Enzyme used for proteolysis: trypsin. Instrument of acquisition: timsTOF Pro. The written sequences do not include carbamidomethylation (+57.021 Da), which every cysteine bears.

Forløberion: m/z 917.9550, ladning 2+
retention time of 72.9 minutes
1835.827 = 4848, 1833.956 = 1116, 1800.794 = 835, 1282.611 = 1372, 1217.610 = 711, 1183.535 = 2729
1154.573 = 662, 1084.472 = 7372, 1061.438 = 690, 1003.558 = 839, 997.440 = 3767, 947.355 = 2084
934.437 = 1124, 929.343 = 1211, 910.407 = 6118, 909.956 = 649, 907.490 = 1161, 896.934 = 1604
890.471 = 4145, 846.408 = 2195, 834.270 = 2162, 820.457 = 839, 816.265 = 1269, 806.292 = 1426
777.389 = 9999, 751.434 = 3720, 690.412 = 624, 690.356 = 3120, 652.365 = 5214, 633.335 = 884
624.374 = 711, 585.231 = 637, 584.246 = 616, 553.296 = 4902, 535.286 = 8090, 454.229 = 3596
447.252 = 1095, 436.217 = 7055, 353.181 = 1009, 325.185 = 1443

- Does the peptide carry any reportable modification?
  Yes. What should be reported: cyclisation to pyroglutamate on the N-terminus and oxidation on M16.

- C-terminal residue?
  Arginine, symbol R.

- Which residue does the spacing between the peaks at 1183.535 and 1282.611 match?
  Taking the difference yields 99.076, in agreement with valine (V), residue mass 99.068.

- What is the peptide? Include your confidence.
  (-17.03)-QAAVTVVVSSPQTFDM(+15.99)R
Chance of being right: 99%

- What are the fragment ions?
  584.246: y4+
910.407: y7+ +PQT
997.440: y8+ +S
1084.472: y9+ +S
1183.535: y10+ +V
1282.611: y11+ +V
353.181: b4+
454.229: b5+ +T
553.296: b6+ +V
652.365: b7+ +V
751.434: b8+ +V
846.408: y7-CH4SO+
436.217: b5-H2O+
535.286: b6-H2O+
820.457: b9-H2O+
907.490: b10-H2O+
325.185: a4+
624.374: a7+

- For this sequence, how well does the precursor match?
  Against the calculated m/z of 917.9538, the error is +1.3 ppm.

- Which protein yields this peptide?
  Vitellogenin 3, phosvitinless (A0A8C2GMA6, Cyprinus carpio), residues 1205 to 1221 (not unique: other genes encoding it, 10).

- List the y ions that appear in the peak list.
  y4, y7, y8, y9, y10 and y11.

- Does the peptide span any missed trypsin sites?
  Count: 0.